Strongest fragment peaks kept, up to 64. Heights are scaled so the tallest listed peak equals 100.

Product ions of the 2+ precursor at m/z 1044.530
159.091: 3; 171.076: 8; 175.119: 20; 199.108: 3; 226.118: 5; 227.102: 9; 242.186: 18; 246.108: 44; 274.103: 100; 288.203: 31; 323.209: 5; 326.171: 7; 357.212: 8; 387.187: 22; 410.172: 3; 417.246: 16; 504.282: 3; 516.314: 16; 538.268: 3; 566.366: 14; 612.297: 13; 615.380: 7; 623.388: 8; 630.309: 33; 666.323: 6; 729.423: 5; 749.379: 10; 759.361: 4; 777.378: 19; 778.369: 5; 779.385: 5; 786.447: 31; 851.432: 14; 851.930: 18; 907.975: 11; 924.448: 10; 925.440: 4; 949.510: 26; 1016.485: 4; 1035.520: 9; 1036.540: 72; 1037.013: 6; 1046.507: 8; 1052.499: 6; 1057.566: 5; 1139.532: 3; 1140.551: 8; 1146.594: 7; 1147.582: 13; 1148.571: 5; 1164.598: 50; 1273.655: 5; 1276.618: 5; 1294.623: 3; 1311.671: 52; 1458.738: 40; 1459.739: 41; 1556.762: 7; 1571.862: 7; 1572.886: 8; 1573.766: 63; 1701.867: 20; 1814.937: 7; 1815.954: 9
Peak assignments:
175.119 y1
288.203 y2
417.246 y3
516.314 y4
615.380 y5
729.423 y6
786.447 y7
949.510 y8
1036.540 y9
1164.598 y10
1311.671 y11
1458.738 y12
1573.766 y13
1701.867 y14
851.432 y14^2
1814.937 y15
907.975 y15^2
274.103 b2
387.187 b3
630.309 b5
777.378 b6
924.448 b7
1052.499 b8
1139.532 b9
1146.594 y10-18
1147.582 y10-17
612.297 b5-18
759.361 b6-18
246.108 a2
749.379 a6
1035.520 precursor-18^2
242.186 internal-LK
357.212 internal-LKD
410.172 internal-DFF
504.282 internal-LKDF
538.268 internal-KDFF
851.930 y14^2 13C
1459.739 y12 13C
1815.954 y15 13C
Likeliest peptide: [+57.0215]-SELKDFFQSYGNVVELR
Confidence in the match: fair, 65%
Alternatives: SE[+57.0215]LKDFFQSYGNVVELR - speculative, 5%
The site of the modification is ambiguous.
Measured neutral mass: 2087.045 Da

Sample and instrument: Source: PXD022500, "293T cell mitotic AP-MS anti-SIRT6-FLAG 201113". Organism of origin: Homo sapiens. The enzyme used for digestion was trypsin. The fragmentation method was HCD, and the measurements were made on Q Exactive HF.